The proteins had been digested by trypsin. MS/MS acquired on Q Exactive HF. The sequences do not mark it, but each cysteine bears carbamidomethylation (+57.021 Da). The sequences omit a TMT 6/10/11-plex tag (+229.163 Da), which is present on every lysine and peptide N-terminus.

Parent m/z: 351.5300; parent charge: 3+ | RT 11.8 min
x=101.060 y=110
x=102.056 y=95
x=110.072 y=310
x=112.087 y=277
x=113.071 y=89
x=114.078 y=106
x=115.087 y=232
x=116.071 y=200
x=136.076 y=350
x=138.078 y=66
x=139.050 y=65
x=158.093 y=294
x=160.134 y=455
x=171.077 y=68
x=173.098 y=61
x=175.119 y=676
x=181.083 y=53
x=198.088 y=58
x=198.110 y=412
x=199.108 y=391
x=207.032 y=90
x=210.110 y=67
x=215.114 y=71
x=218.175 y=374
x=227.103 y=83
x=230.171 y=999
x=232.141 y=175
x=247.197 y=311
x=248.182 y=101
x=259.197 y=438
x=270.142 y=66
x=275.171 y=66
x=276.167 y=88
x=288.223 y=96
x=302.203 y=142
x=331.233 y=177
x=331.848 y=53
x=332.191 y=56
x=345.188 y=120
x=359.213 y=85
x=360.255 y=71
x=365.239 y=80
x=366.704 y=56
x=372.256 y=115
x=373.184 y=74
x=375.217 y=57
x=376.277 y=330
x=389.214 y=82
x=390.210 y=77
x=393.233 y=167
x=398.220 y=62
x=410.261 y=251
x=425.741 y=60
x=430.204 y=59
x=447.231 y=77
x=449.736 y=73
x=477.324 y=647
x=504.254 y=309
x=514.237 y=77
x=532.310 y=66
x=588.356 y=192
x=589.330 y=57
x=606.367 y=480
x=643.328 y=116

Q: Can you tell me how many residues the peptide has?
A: It contains 7 residues.

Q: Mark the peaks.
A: 175.12 y1; 276.17 y2; 390.21 y3; 447.23 y4; 504.25 y5; 393.23 b1; 275.17 b2 2+; 332.19 b4 2+; 389.21 b5 2+; 158.09 y1-NH3; 373.18 y3-NH3; 430.20 y4-NH3; 215.11 y4-H2O 2+; 643.33 y6-NH3; 532.31 b2-NH3; 589.33 b3-NH3; 365.24 a1; 112.09 immonium R-NH3; 136.08 immonium Y; 230.17 cleaved tag

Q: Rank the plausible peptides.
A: {"YRGGNTR": "90%"}

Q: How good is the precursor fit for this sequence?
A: The error is -4.2 ppm, given a calculated m/z of 351.5315.

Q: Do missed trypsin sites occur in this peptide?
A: Count: 1. Location: after R2.

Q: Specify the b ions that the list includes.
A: b1, b2, b4 and b5.